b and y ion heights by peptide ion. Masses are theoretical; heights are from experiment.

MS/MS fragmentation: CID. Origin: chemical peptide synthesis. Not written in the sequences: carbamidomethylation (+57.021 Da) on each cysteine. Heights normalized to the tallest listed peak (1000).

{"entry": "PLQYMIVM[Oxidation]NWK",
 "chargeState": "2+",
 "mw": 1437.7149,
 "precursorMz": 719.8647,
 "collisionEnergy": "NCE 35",
 "peakList": {"211.144": [50, "b2"], "333.192": [70, "y2"], "339.203": [530, "b3"], "403.715": [10, "y6²⁺"], "447.235": [280, "y3"], "469.235": [10, "y7²⁺"], "502.266": [330, "b4"], "550.767": [10, "y8²⁺"], "594.270": [500, "y4"], "614.796": [200, "y9²⁺"], "633.307": [440, "b5"], "671.338": [60, "y10²⁺"], "693.339": [930, "y5"], "746.391": [500, "b6"], "806.423": [790, "y6"], "845.459": [340, "b7"], "937.463": [780, "y7"], "992.494": [230, "b8"], "1100.527": [1000, "y8"], "1106.537": [100, "b9"], "1228.585": [490, "y9"], "1292.617": [180, "b10"], "1341.669": [50, "y10"]}}

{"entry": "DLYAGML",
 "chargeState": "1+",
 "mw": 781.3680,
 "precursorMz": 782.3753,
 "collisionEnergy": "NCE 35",
 "peakList": {"391.201": [60, "y4"], "392.182": [70, "b3"], "463.219": [100, "b4"], "520.240": [240, "b5"], "554.264": [100, "y5"], "651.281": [1000, "b6"]}}

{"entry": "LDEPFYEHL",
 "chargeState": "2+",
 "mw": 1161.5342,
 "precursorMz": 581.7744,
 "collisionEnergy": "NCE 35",
 "peakList": {"229.118": [250, "b2"], "269.161": [30, "y2"], "354.671": [50, "y5²⁺"], "358.161": [290, "b3"], "398.203": [110, "y3"], "403.198": [60, "y6²⁺"], "455.214": [20, "b4"], "467.719": [160, "y7²⁺"], "516.227": [50, "b8²⁺"], "525.232": [30, "y8²⁺"], "561.267": [140, "y4"], "602.282": [40, "b5"], "708.335": [100, "y5"], "765.345": [40, "b6"], "805.388": [1000, "y6"], "894.388": [10, "b7"], "934.430": [260, "y7"], "1049.457": [50, "y8"]}}

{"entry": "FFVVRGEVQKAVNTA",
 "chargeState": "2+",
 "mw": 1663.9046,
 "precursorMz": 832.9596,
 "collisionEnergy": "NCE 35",
 "peakList": {"295.144": [100, "b2"], "305.146": [30, "y3"], "366.206": [10, "y7²⁺"], "394.213": [70, "b3"], "404.214": [20, "y4"], "418.227": [20, "b7²⁺"], "467.761": [30, "b8²⁺"], "475.251": [40, "y5"], "480.261": [20, "y9²⁺"], "493.281": [30, "b4"], "508.772": [30, "y10²⁺"], "531.790": [20, "b9²⁺"], "586.823": [90, "y11²⁺"], "595.838": [110, "b10²⁺"], "603.346": [200, "y6"], "631.356": [710, "b11²⁺"], "636.357": [90, "y12²⁺"], "649.382": [360, "b5"], "680.890": [680, "b12²⁺"], "685.891": [110, "y13²⁺"], "706.404": [160, "b6"], "731.405": [220, "y7"], "737.912": [920, "b13²⁺"], "759.425": [50, "y14²⁺"], "788.436": [940, "b14²⁺"], "835.446": [180, "b7"], "934.515": [710, "b8"], "959.516": [180, "y9"], "1016.537": [120, "y10"], "1062.573": [1000, "b9"], "1172.638": [50, "y11"], "1190.668": [700, "b10"], "1261.705": [320, "b11"], "1271.707": [40, "y12"], "1360.774": [250, "b12"], "1370.775": [30, "y13"], "1474.817": [20, "b13"]}}

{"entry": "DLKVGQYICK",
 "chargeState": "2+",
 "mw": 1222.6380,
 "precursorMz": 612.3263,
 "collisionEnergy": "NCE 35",
 "peakList": {"229.118": [20, "b2"], "307.143": [110, "y2"], "357.213": [70, "b3"], "420.228": [60, "y3"], "456.282": [280, "b4"], "498.271": [490, "y8²⁺"], "513.303": [30, "b5"], "539.273": [30, "b9²⁺"], "554.813": [1000, "y9²⁺"], "583.291": [150, "y4"], "641.362": [60, "b6"], "711.349": [60, "y5"], "768.371": [710, "y6"], "804.425": [40, "b7"], "867.439": [670, "y7"], "917.509": [70, "b8"], "995.534": [60, "y8"], "1077.540": [60, "b9"]}}

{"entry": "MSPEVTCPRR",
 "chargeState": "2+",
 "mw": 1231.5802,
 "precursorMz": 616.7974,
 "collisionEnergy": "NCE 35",
 "peakList": {"175.119": [30, "y1"], "219.080": [20, "b2"], "345.179": [20, "y5²⁺"], "394.713": [340, "y6²⁺"], "428.273": [80, "y3"], "445.175": [30, "b4"], "459.235": [20, "y7²⁺"], "507.761": [1000, "y8²⁺"], "529.742": [30, "b9²⁺"], "544.244": [40, "b5"], "551.277": [210, "y9²⁺"], "588.303": [90, "y4"], "645.291": [20, "b6"], "689.351": [100, "y5"], "788.420": [50, "y6"], "805.322": [20, "b7"], "917.462": [20, "y7"], "1014.515": [40, "y8"], "1058.476": [190, "b9"]}}

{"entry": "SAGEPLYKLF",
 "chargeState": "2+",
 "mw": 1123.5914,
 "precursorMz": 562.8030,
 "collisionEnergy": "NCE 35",
 "peakList": {"166.086": [40, "y1"], "216.098": [60, "b3"], "279.170": [100, "y2"], "345.140": [340, "b4"], "390.736": [90, "y6²⁺"], "407.265": [130, "y3"], "423.721": [20, "b8²⁺"], "442.193": [20, "b5"], "455.258": [70, "y7²⁺"], "480.263": [120, "b9²⁺"], "483.768": [90, "y8²⁺"], "519.287": [80, "y9²⁺"], "555.277": [70, "b6"], "570.329": [40, "y4"], "683.413": [20, "y5"], "718.341": [130, "b7"], "780.465": [1000, "y6"], "846.436": [190, "b8"], "909.508": [30, "y7"], "959.520": [240, "b9"], "966.529": [90, "y8"]}}

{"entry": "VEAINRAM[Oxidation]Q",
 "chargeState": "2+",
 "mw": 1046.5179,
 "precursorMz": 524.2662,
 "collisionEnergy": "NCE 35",
 "peakList": {"229.118": [425, "b2"], "294.112": [225, "y2"], "300.155": [312, "b3"], "342.195": [75, "b6²⁺"], "365.149": [125, "y3"], "374.692": [25, "y6²⁺"], "410.211": [150, "y7²⁺"], "413.239": [175, "b4"], "451.232": [175, "b8²⁺"], "474.732": [162, "y8²⁺"], "635.293": [712, "y5"], "683.383": [213, "b6"], "748.377": [337, "y6"], "754.421": [387, "b7"], "819.414": [1000, "y7"], "901.456": [575, "b8"], "948.457": [38, "y8"]}}

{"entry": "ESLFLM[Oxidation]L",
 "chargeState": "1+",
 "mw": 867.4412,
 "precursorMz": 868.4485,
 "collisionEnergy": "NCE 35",
 "peakList": {"279.137": [123, "y2"], "330.166": [68, "b3"], "392.221": [315, "y3"], "477.234": [55, "b4"], "539.290": [274, "y4"], "590.318": [397, "b5"], "652.374": [288, "y5"], "737.354": [1000, "b6"], "739.406": [68, "y6"]}}

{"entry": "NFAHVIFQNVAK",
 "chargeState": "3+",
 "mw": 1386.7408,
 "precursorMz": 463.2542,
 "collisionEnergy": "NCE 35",
 "peakList": {"147.113": [44, "y1"], "216.134": [22, "y4²⁺"], "218.150": [44, "y2"], "235.611": [55, "b4²⁺"], "262.119": [154, "b2"], "280.164": [33, "y5²⁺"], "285.145": [33, "b5²⁺"], "317.218": [44, "y3"], "333.156": [66, "b3"], "341.687": [77, "b6²⁺"], "353.698": [154, "y6²⁺"], "410.240": [55, "y7²⁺"], "415.221": [77, "b7²⁺"], "431.261": [187, "y4"], "470.215": [33, "b4"], "479.251": [22, "b8²⁺"], "528.303": [77, "y9²⁺"], "536.272": [450, "b9²⁺"], "559.320": [209, "y5"], "563.822": [1000, "y10²⁺"], "569.283": [88, "b5"], "585.806": [44, "b10²⁺"], "621.325": [88, "b11²⁺"], "637.356": [428, "y11²⁺"], "682.367": [44, "b6"], "706.388": [286, "y6"], "819.472": [33, "y7"], "918.541": [22, "y8"]}}

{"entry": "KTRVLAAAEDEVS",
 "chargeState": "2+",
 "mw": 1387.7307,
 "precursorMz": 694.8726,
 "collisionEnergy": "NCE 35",
 "peakList": {"386.251": [10, "b3"], "406.261": [20, "b8²⁺"], "470.782": [30, "b9²⁺"], "485.319": [20, "b4"], "528.296": [170, "b10²⁺"], "578.230": [50, "y5"], "580.301": [20, "y11²⁺"], "592.817": [530, "b11²⁺"], "598.404": [100, "b5"], "630.825": [20, "y12²⁺"], "642.351": [1000, "b12²⁺"], "649.268": [30, "y6"], "669.441": [110, "b6"], "740.478": [130, "b7"], "791.342": [20, "y8"], "811.515": [100, "b8"], "940.557": [100, "b9"], "1055.584": [110, "b10"], "1184.627": [60, "b11"], "1260.643": [30, "y12"]}}

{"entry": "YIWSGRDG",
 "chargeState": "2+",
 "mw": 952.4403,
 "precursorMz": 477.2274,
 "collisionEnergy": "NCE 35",
 "peakList": {"277.155": [320, "b2"], "339.154": [60, "y6²⁺"], "395.696": [20, "y7²⁺"], "404.189": [110, "y4"], "439.711": [20, "b7²⁺"], "463.234": [90, "b3"], "491.221": [170, "y5"], "550.266": [50, "b4"], "677.300": [1000, "y6"]}}

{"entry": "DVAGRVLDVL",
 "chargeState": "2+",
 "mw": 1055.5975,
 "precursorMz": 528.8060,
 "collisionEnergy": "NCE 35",
 "peakList": {"215.103": [150, "b2"], "231.170": [50, "y2"], "286.140": [20, "b3"], "343.161": [20, "b4"], "346.197": [80, "y3"], "356.211": [20, "b7²⁺"], "413.725": [70, "b8²⁺"], "421.758": [130, "y8²⁺"], "459.281": [20, "y4"], "463.259": [1000, "b9²⁺"], "471.293": [60, "y9²⁺"], "499.262": [40, "b5"], "558.350": [10, "y5"], "598.331": [40, "b6"], "711.415": [320, "b7"], "714.451": [110, "y6"], "771.472": [60, "y7"], "826.442": [170, "b8"], "842.509": [190, "y8"], "925.510": [200, "b9"]}}